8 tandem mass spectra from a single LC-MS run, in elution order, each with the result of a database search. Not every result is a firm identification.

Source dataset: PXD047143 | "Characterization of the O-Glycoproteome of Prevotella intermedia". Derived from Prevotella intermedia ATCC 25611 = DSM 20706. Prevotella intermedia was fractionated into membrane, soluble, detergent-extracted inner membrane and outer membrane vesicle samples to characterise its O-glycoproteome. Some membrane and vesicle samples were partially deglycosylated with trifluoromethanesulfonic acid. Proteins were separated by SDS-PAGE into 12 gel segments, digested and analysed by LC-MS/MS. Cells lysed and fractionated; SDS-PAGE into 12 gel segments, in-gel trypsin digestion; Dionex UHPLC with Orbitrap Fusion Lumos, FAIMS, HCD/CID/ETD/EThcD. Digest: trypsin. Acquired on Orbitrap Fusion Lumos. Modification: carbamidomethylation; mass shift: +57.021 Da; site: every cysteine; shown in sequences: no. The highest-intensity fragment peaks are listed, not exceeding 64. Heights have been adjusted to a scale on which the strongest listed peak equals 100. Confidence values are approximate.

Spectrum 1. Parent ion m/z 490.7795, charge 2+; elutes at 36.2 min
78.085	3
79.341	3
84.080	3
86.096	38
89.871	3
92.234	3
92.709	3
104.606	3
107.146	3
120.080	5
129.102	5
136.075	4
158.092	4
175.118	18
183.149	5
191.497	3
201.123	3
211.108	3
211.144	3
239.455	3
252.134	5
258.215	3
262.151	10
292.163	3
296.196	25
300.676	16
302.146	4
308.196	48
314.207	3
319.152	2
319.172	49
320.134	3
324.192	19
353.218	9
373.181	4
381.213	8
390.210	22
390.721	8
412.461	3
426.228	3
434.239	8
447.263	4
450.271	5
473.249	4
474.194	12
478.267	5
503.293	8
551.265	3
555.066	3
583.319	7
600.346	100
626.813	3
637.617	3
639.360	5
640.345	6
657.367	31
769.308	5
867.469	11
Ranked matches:
  LD[Dehydrated]IGPIQSR (confidence 90%)
Peaks accounted for: 86.10 imm L/I, 158.09 y1-NH3, 175.12 y1, 183.15 internal PI-CO, 211.11 b2, 211.14 internal PI, 262.15 y2, 292.16 y5-NH3 2+, 296.20 a3, 300.68 y5 2+, 324.19 b3, 353.22 a4, 373.18 y3-NH3, 381.21 b4, 390.21 y3, 434.24 y8 2+, 450.27 a5, 478.27 b5, 503.29 y4, 583.32 y5-NH3, 600.35 y5, 639.36 y6-H2O, 640.35 y6-NH3, 657.37 y6, 867.47 y8

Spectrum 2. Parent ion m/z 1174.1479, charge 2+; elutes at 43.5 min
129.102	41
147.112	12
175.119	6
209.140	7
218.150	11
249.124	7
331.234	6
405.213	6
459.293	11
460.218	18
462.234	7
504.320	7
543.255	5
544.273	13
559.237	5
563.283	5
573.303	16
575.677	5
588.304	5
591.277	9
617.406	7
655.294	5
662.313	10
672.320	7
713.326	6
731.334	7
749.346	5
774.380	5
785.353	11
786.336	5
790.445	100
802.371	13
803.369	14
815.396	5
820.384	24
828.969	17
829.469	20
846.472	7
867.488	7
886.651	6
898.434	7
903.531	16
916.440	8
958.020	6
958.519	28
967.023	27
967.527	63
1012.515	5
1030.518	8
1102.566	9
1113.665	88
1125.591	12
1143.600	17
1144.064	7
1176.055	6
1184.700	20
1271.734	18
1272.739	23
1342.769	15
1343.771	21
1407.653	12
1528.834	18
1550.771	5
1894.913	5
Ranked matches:
  NGIKEFKGEASAPIIPSFQIAK as its M+2 isotope (confidence 95%)
Peaks accounted for: 129.10 y1-H2O, 147.11 y1, 218.15 y2, 331.23 y3, 405.21 internal KEF, 459.29 y4, 460.22 internal PSFQ, 462.23 internal EFKG, 573.30 internal PSFQI, 790.45 y7, 828.97 y16 2+, 829.47 y16 2+ isotope, 903.53 y8, 958.02 y18-H2O 2+, 958.52 y18-NH3 2+, 967.02 y18 2+, 967.53 y18 2+ isotope, 1113.67 y10, 1184.70 y11, 1271.73 y12, 1272.74 y12 isotope, 1342.77 y13, 1343.77 y13 isotope, 1528.83 y15

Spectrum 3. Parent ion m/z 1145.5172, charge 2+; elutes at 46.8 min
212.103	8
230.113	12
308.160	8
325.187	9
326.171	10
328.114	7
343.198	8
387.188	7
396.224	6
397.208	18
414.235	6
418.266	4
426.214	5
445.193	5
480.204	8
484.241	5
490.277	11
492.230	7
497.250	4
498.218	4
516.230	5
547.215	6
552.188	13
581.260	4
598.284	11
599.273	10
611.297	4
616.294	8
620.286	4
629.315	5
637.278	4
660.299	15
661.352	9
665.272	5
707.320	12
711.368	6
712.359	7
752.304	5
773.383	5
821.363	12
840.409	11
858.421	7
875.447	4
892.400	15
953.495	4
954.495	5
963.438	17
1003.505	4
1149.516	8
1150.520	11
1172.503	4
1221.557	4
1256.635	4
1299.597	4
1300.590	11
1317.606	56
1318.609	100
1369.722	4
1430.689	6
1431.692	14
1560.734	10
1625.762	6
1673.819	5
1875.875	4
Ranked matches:
  SLPDDISSADYVQDVDQSALK plus an aluminium ion in place of three protons (+23.958 Da), site not determined (confidence 40%)
Peaks accounted for: 418.27 y4, 552.19 b5, 637.28 a6, 661.35 y6, 665.27 b6, 752.30 b7, 858.42 y8-NH3, 875.45 y8, 1003.51 y9, 1625.76 y15

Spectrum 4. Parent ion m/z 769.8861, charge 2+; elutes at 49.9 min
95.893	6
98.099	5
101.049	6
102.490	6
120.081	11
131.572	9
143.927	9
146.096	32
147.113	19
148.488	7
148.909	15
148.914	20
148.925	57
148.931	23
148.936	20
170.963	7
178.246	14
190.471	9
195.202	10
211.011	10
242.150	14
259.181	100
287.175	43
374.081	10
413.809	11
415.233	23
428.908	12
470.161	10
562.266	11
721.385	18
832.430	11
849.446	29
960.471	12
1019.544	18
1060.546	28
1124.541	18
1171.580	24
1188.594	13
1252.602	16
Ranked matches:
  [Delta:H(2)C(2)]-LFQM[Oxidation]QQFDQALK (confidence 80%)
Peaks accounted for: 120.08 imm F, 147.11 y1, 259.18 a2, 287.18 b2, 415.23 b3, 562.27 b4, 721.39 y6, 849.45 y7, 960.47 y8-NH3, 1060.55 y9-CH4SO, 1124.54 y9, 1188.59 y10-CH4SO, 1252.60 y10

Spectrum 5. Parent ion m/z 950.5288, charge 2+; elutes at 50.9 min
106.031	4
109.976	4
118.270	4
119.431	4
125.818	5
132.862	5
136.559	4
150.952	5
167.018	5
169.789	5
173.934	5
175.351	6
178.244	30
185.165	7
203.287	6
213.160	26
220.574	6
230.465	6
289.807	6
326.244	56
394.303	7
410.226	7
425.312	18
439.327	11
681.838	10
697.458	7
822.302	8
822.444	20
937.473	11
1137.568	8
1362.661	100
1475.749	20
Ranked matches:
  VLLVLPEAQN[Deamidated]NVYLSAR (confidence 85%)
Peaks accounted for: 185.17 a2, 213.16 b2, 326.24 b3, 425.31 b4, 439.33 internal LLVL, 681.84 y12 2+, 822.44 y7, 937.47 y8, 1362.66 y12, 1475.75 y13

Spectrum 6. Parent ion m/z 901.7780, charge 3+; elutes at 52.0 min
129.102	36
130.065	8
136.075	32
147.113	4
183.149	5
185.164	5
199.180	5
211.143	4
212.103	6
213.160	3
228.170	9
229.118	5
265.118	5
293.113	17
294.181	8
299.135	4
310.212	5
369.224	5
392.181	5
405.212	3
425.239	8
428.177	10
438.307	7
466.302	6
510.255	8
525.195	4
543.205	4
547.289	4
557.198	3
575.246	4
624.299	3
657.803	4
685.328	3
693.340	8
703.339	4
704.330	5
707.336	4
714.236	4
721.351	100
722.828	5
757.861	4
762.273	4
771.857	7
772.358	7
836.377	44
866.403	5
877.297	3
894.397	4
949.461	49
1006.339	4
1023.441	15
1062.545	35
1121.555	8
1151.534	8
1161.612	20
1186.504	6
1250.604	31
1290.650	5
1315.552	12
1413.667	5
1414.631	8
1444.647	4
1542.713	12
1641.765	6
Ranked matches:
  VKPLVDEN[Ammonia-loss]GWEYEVLLDPNSEFK (confidence 65%)
Peaks accounted for: 129.10 y1-H2O, 136.08 imm Y, 147.11 y1, 185.16 internal LV-CO, 211.14 b2-NH3, 212.10 internal PN, 213.16 internal LV, 228.17 b2, 229.12 internal EV, 265.12 internal EY-CO, 293.11 internal EY, 294.18 y2, 299.14 internal PNS, 310.21 internal PLV, 392.18 internal YEV, 405.21 y3-H2O, 425.24 internal PLVD, 428.18 internal PNSE, 438.31 b4, 510.26 y4, 575.25 internal PNSEF, 624.30 y5, 703.34 y6-H2O, 704.33 y6-NH3, 707.34 b12 2+, 721.35 y6, 771.86 b13 2+, 772.36 b13 2+ isotope, 836.38 y7, 949.46 y8, 1062.55 y9, 1121.56 b10, 1161.61 y10, 1250.60 b11, 1290.65 y11, 1413.67 b12, 1542.71 b13, 1641.77 b14

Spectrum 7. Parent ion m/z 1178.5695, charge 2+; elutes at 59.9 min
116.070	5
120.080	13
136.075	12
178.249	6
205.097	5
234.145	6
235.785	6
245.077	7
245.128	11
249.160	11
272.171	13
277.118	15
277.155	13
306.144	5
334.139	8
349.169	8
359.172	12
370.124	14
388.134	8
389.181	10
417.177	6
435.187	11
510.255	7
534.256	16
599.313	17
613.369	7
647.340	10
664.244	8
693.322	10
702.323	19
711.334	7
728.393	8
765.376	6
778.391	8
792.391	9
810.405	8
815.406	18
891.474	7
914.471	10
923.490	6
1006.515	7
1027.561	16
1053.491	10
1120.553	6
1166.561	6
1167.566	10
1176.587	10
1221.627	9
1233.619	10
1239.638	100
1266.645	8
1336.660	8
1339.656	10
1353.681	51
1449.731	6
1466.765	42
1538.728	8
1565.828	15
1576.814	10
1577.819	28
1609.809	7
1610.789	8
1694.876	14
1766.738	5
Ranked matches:
  [Delta:H(2)C(2)]-FANPYQAAQYGYIDDVIEPR (confidence 40%)
Peaks accounted for: 120.08 imm F, 136.08 imm Y, 245.13 b2, 272.17 y2, 359.17 b3, 613.37 y5, 728.39 y6, 1176.59 y10, 1339.66 y11, 1538.73 y13, 1609.81 y14

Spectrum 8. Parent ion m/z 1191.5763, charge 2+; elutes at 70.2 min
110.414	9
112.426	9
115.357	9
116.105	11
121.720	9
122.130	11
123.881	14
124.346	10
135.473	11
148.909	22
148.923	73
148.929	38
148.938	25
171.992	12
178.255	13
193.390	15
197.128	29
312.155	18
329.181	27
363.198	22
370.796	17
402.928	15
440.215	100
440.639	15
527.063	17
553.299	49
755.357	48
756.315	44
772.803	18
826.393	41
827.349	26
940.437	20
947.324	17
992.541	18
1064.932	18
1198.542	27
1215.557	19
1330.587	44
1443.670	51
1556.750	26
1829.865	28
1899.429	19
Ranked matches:
  [Delta:H(2)C(2)]-VADQISDALLDQFLAYDDTSR (confidence 90%)
Peaks accounted for: 197.13 b2, 312.16 b3, 329.18 internal QIS, 363.20 y3, 440.22 b4, 553.30 b5, 755.36 b7, 756.32 y6, 826.39 b8, 827.35 y7, 940.44 y8, 1198.54 y10-NH3, 1215.56 y10, 1330.59 y11, 1443.67 y12, 1556.75 y13, 1829.87 y16